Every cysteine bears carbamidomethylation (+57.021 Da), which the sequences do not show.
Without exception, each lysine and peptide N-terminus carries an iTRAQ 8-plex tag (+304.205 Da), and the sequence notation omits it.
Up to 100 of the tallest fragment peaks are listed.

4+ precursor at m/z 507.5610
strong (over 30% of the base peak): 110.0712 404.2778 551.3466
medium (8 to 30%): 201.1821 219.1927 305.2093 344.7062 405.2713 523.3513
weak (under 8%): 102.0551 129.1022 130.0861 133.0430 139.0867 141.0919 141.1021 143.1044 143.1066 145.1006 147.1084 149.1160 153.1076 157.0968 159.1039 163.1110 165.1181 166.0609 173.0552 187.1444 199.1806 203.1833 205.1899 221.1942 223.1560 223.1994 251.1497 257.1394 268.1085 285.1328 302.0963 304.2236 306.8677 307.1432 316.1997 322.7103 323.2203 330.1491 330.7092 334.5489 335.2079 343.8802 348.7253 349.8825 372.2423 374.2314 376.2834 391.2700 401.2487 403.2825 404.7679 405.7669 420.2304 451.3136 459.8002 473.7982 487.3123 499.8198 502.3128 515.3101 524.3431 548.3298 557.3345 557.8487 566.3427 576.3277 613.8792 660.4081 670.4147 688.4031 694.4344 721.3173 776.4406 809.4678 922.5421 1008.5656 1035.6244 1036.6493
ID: VFHILDKDK - almost certain
PTMs: only the fixed ones | Monoisotopic mass: 2026.2343 Da | Precursor error: -9.6 ppm | Explained intensity: 54% | Bond coverage: 8 of 8 | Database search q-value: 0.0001 | Protein: Parvalbumin (PVALB, A0A8C2N9P8) | Taxon: Capra hircus | Measured neutral mass: 2026.215 Da
Peaks accounted for:
- imm H, 110.0712
- int(HI-28), 223.1560
- int(HI), 251.1497
- int(FH-28), 257.1394
- int(FH), 285.1328
- whole tag, 305.2093
- b3^2, 344.7062
- a1, 376.2834
- b4^2, 401.2487
- b1, 404.2778
- y1, 451.3136
- y3^2, 499.8198
- b6^2, 515.3101
- a2, 523.3513
- y2-18, 548.3298
- b2, 551.3466
- y4^2, 557.3345
- y2, 566.3427
- y5^2, 613.8792
- a3, 660.4081
- y6^2, 670.4147
- b3, 688.4031
- int(LDKD), 776.4406

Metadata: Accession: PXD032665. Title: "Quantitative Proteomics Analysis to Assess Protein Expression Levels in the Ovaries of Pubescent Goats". Sample species: Capra hircus. The study compares ovarian protein abundance between prepubertal and pubertal goats of an indigenous breed to find proteins linked to puberty onset. Left ovaries from three prepubertal and three pubertal goats were labelled with iTRAQ, pooled and analysed together by LC-MS/MS. Recorded for this sample: strain: Anhui white goat; material: ovary; itraq mix: prepubertal and pubertal ovaries. Enzyme used for proteolysis: trypsin. Data acquired on Q Exactive HF.